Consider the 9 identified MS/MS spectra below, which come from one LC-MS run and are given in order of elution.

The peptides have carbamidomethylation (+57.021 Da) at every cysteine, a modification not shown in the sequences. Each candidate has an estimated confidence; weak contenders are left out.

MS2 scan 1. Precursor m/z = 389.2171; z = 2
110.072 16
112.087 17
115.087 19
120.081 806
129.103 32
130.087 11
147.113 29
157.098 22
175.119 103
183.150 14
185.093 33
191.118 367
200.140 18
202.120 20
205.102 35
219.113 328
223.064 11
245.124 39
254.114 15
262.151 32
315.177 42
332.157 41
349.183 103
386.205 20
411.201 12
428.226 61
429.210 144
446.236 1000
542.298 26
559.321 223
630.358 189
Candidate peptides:
  FALPSSR (confidence 0.99)
Chemical formula: C35H56N10O10 | Calculated mass: 776.4181 Da | Measured neutral mass: 776.420 Da
Fragment matches: 446.236 is y4, 120.081 is immonium F, 191.118 is a2, 219.113 is b2, 559.321 is y5, 630.358 is y6, 429.210 is y4-NH3, 349.183 is y3, 175.119 is y1, 428.226 is y4-H2O, 332.157 is y3-NH3, 245.124 is y2-NH3, 185.093 is PS internal, 262.151 is y2, 542.298 is y5-NH3, 157.098 is PS-CO internal, 112.087 is immonium R-NH3

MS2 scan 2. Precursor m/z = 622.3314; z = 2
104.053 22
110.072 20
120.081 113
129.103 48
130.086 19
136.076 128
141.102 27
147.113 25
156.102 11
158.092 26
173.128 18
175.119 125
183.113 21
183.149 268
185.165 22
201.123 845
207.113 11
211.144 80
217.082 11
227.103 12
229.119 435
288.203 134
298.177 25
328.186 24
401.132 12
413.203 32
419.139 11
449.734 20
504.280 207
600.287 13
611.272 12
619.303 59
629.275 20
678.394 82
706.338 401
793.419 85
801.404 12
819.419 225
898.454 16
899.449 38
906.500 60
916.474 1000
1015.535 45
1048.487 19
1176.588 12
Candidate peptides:
  DIVPLSDSEIR (confidence 0.99)
Chemical formula: C53H90N14O20 | Calculated mass: 1242.6456 Da | Measured neutral mass: 1242.648 Da
Fragment matches: 916.474 is y8, 201.123 is a2, 229.119 is b2, 706.338 is y6, 183.149 is PL-CO internal, 819.419 is y7, 504.280 is y4, 288.203 is y2, 175.119 is y1, 211.144 is PL internal, 619.303 is y5, 1015.535 is y9, 899.449 is y8-NH3, 413.203 is PLSD internal, 158.092 is y1-NH3, 298.177 is PLS internal, 328.186 is b3, 629.275 is PLSDSE internal, 449.734 is y8-H2O++, 898.454 is y8-H2O, 801.404 is y7-H2O, 217.082 is SE internal, 419.139 is SDSE internal

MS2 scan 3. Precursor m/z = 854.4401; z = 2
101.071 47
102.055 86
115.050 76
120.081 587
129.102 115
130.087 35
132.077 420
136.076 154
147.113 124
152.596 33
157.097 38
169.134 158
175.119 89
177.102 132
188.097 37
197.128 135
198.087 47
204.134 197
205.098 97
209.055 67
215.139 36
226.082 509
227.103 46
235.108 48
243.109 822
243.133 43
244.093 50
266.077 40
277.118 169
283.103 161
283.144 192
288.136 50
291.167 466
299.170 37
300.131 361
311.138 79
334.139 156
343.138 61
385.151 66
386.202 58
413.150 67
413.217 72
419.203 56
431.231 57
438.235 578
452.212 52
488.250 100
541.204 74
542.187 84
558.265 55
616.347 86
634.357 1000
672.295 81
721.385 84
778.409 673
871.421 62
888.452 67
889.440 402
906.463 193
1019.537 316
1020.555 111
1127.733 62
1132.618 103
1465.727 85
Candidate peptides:
  NQGFELLQGSPVFSGK (confidence 0.99)
Chemical formula: C77H118N20O24 | Calculated mass: 1706.8628 Da | Measured neutral mass: 1706.866 Da
Fragment matches: 634.357 is y6, 243.109 is b2, 778.409 is y8, 120.081 is immonium F, 438.235 is y4, 226.082 is b2-NH3, 291.167 is y3, 889.440 is y9-NH3, 300.131 is b3, 204.134 is y2, 906.463 is y9, 277.118 is FE internal, 283.103 is b3-NH3, 169.134 is PV-CO internal, 334.139 is GFE internal, 197.128 is PV internal, 177.102 is GF-CO internal, 147.113 is y1, 129.102 is y1-H2O, 488.250 is PVFSG internal, 205.098 is GF internal, 616.347 is y6-H2O, 102.055 is immonium E, 721.385 is y7, 672.295 is b6-NH3, 888.452 is y9-H2O, 386.202 is LQGS internal, 431.231 is SPVF internal, 235.108 is FS internal, 101.071 is immonium Q, 243.133 is EL internal, 299.170 is LQG internal, 215.139 is EL-CO internal, 130.087 is y1-NH3

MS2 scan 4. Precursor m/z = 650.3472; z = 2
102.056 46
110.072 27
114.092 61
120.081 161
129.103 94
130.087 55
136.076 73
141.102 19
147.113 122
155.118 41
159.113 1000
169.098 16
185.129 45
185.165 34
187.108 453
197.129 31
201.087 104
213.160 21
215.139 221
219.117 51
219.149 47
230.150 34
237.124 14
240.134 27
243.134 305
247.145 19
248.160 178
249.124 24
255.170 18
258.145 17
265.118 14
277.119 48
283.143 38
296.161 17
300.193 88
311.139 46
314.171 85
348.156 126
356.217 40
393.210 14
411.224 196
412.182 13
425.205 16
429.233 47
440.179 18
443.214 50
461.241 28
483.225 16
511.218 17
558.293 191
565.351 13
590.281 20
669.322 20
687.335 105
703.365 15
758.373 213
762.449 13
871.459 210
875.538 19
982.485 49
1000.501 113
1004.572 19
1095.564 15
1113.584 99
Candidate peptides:
  SVLEIAEFYTK (confidence 0.99)
Chemical formula: C61H94N12O19 | Calculated mass: 1298.6758 Da | Measured neutral mass: 1298.680 Da
Fragment matches: 159.113 is a2, 187.108 is b2, 243.134 is LE internal, 215.139 is LE-CO internal, 758.373 is y6, 871.459 is y7, 411.224 is y3, 558.293 is y4, 248.160 is y2, 120.081 is immonium F, 348.156 is AEF internal, 147.113 is y1, 1000.501 is y8, 687.335 is y5, 201.087 is AE internal, 1113.584 is y9, 129.103 is y1-H2O, 300.193 is b3, 314.171 is EIA internal, 136.076 is immonium Y, 130.087 is y1-NH3, 443.214 is EIAE internal, 982.485 is y8-H2O, 277.119 is EF internal, 429.233 is b4, 102.056 is immonium E, 311.139 is FY internal, 185.129 is IA internal, 356.217 is LEI internal, 283.143 is FY-CO internal, 185.165 is VL-CO internal, 230.150 is y2-H2O, 461.241 is IAEF internal, 249.124 is EF-CO internal, 213.160 is VL internal, 669.322 is y5-H2O, 440.179 is EFY internal, 511.218 is AEFY internal, 296.161 is EIA-H2O internal, 169.098 is b2-H2O, 1095.564 is y9-H2O, 393.210 is y3-H2O, 237.124 is YT-CO internal, 265.118 is YT internal

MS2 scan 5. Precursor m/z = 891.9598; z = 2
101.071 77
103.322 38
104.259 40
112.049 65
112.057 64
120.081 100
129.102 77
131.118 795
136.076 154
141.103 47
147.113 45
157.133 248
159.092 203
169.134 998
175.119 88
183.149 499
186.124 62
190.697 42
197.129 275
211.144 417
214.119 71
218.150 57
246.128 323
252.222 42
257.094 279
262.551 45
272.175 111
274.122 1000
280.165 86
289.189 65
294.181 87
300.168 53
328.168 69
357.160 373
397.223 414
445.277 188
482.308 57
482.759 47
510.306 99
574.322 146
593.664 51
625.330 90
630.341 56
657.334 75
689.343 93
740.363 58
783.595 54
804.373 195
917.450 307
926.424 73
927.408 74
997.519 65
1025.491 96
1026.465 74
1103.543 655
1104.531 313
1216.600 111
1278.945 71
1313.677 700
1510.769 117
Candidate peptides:
  LCPVPIWIDDEGVAAK (confidence 0.99)
Chemical formula: C81H127N19O24S | Calculated mass: 1781.9022 Da | Measured neutral mass: 1781.905 Da
Fragment matches: 274.122 is b2, 1313.677 is y12, 1103.543 is y10, 397.223 is PIW internal, 357.160 is CPV internal, 246.128 is a2, 917.450 is y9, 159.092 is immonium W, 804.373 is y8, 445.277 is y5, 574.322 is y6, 1216.600 is y11, 510.306 is PIWI internal, 689.343 is y7, 294.181 is PVP internal, 129.102 is y1-H2O, 657.334 is y12++, 289.189 is y3, 740.363 is PIWIDD internal, 218.150 is y2, 147.113 is y1

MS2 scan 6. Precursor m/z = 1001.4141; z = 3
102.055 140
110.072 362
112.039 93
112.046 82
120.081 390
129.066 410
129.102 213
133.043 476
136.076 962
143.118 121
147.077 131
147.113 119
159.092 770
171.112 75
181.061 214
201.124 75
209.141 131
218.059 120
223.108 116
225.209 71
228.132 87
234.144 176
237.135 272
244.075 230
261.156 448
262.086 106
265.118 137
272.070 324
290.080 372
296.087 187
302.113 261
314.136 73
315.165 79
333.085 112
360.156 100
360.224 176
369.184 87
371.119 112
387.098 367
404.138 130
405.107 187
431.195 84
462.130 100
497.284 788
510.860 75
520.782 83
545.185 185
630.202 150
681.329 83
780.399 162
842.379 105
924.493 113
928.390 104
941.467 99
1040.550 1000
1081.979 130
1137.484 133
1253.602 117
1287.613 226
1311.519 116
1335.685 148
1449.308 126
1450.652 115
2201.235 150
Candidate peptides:
  ECDWGCIGLGDCEYSCPFDAIHVNK (confidence 0.90)
Chemical formula: C127H184N34O43S4 | Calculated mass: 3001.2139 Da | Measured neutral mass: 3001.220 Da
Fragment matches: 1040.550 is y9, 136.076 is immonium Y, 497.284 is y4, 159.092 is immonium W, 133.043 is immonium C(cam), 261.156 is y2, 120.081 is immonium F, 290.080 is b2, 387.098 is b3-H2O, 110.072 is immonium H, 272.070 is b2-H2O, 237.135 is HV internal, 302.113 is DW internal, 1287.613 is y11, 129.102 is y1-H2O, 405.107 is b3, 360.224 is y3, 630.202 is b5-H2O, 102.055 is a1, 209.141 is HV-CO internal, 404.138 is WGC internal, 143.118 is IG-CO internal, 218.059 is GC internal, 147.113 is y1, 333.085 is GDC internal, 262.086 is a2, 360.156 is PFD internal, 462.130 is GDCE internal, 431.195 is PFDA internal, 520.782 is y9++, 171.112 is IG internal

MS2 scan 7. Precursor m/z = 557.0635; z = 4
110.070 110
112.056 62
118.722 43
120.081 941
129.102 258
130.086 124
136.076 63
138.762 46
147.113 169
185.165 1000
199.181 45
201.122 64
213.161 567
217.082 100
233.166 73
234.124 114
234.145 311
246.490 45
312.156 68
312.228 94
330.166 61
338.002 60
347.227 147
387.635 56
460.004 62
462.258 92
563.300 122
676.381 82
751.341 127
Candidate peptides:
  IVVIGANHAGTAAINFLTDLSK (confidence 0.90)
Chemical formula: C100H165N27O30 | Calculated mass: 2224.2216 Da | Measured neutral mass: 2224.225 Da
Fragment matches: 185.165 is a2, 120.081 is immonium F, 213.161 is b2, 234.145 is y2, 129.102 is y1-H2O, 147.113 is y1, 347.227 is y3, 130.086 is y1-NH3, 563.300 is y5, 110.070 is immonium H, 217.082 is TD internal, 312.228 is b3, 462.258 is y4, 676.381 is y6, 312.156 is LTD-H2O internal, 201.122 is LS internal, 330.166 is LTD internal

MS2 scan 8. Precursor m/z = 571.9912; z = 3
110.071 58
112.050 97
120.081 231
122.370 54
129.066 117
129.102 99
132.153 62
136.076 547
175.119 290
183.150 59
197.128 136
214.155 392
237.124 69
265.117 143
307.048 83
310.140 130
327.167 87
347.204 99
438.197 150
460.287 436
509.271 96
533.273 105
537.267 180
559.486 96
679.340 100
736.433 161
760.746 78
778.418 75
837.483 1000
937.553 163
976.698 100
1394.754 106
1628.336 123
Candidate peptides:
  QIPPDQVVTYILTAR (confidence 0.99)
Chemical formula: C78H128N20O23 | Calculated mass: 1712.9461 Da | Measured neutral mass: 1712.952 Da
Fragment matches: 837.483 is y7, 136.076 is immonium Y, 460.287 is y4, 214.155 is a2, 175.119 is y1, 537.267 is PPDQV internal, 736.433 is y6, 438.197 is PPDQ internal, 265.117 is TY internal, 310.140 is PPD internal, 533.273 is b5-H2O, 679.340 is b6, 347.204 is y3, 778.418 is b7, 237.124 is TY-CO internal

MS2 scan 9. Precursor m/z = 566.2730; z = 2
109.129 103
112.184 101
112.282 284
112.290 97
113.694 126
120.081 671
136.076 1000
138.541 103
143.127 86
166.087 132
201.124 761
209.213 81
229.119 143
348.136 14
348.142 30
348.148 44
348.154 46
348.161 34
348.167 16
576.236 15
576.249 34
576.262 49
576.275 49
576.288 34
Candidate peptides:
  DIAEFIYNF (confidence 0.90)
Chemical formula: C55H74N10O16 | Calculated mass: 1130.5284 Da | Measured neutral mass: 1130.531 Da
Fragment matches: 136.076 is immonium Y, 201.124 is a2, 120.081 is immonium F, 229.119 is b2, 166.087 is y1, 576.262 is b5, 348.154 is AEF internal

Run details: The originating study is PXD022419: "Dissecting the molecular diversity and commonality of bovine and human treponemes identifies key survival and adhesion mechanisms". Experimental condition: organism: Treponema pedis; material: cell pellet. Protease used: trypsin. Spectrometer: Q Exactive.